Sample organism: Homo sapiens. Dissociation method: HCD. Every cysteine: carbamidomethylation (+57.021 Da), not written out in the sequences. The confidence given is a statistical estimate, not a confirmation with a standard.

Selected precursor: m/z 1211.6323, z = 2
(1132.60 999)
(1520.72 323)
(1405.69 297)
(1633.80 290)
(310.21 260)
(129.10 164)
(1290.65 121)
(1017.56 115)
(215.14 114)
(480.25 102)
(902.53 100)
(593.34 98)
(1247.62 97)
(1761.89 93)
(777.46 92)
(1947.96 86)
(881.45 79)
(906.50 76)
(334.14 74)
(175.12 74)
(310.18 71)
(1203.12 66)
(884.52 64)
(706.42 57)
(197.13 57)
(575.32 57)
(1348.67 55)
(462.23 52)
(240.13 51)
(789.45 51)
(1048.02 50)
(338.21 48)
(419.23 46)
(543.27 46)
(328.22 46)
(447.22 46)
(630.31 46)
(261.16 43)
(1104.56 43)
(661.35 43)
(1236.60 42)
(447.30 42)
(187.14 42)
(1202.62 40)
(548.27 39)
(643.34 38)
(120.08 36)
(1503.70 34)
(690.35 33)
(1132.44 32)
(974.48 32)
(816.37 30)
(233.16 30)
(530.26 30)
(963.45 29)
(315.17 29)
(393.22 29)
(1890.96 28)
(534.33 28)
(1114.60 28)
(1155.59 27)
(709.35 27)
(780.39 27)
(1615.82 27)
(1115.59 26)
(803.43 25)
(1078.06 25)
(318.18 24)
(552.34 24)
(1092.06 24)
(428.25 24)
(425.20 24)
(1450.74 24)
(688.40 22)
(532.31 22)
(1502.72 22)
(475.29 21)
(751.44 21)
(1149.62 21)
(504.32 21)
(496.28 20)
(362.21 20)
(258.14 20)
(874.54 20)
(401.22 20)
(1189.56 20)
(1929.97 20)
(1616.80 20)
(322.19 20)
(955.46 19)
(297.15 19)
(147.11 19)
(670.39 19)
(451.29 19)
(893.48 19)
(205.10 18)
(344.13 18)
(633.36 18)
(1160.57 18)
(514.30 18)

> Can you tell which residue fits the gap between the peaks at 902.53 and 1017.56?
Between the peaks lies a gap of 115.03, matching asparagine (N) with deamidation, for which the residue mass is 115.03.

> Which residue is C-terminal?
R (arginine).

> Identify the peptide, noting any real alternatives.
LTLFGEKLN(deam)GTDPEEAILSAFR, 0.99

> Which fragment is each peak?
- 120.08: imm F
- 175.12: y1
- 187.14: a2
- 197.13: b2-H2O
- 205.10: internal FG
- 215.14: b2
- 233.16: internal LF-CO
- 240.13: internal EK-H2O
- 258.14: internal EK
- 261.16: internal LF
- 297.15: internal GEK-H2O
- 310.21: b3-H2O
- 315.17: internal GEK
- 318.18: internal LFG
- 322.19: y2
- 328.22: b3
- 334.14: internal FGE
- 362.21: internal TLF
- 393.22: y3
- 419.23: internal TLFG
- 428.25: internal GEKL
- 447.22: internal LFGE
- 447.30: a4
- 462.23: internal FGEK
- 475.29: b4
- 480.25: y4
- 504.32: a5
- 514.30: b5-H2O
- 532.31: b5
- 593.34: y5
- 633.36: a6
- 643.34: b6-H2O
- 661.35: b6
- 706.42: y6
- 777.46: y7
- 789.45: b7
- 881.45: y16^2
- 884.52: b8-H2O
- 902.53: b8
- 906.50: y8
- 974.48: y18^2
- 1017.56: b9
- 1048.02: y19^2
- 1104.56: y20^2
- 1132.60: y10
- 1202.62: precursor-H2O^2
- 1203.12: precursor-NH3^2
- 1247.62: y11
- 1290.65: b12
- 1348.67: y12
- 1405.69: y13
- 1503.70: y14-NH3
- 1520.72: y14
- 1633.80: y15
- 1761.89: y16
- 1947.96: y18

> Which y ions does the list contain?
y1, y2, y3, y4, y5, y6, y7, y8, y10, y11, y12, y13, y14, y15, y16, y18, y19 and y20.

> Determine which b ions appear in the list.
b2, b3, b4, b5, b6, b7, b8, b9 and b12.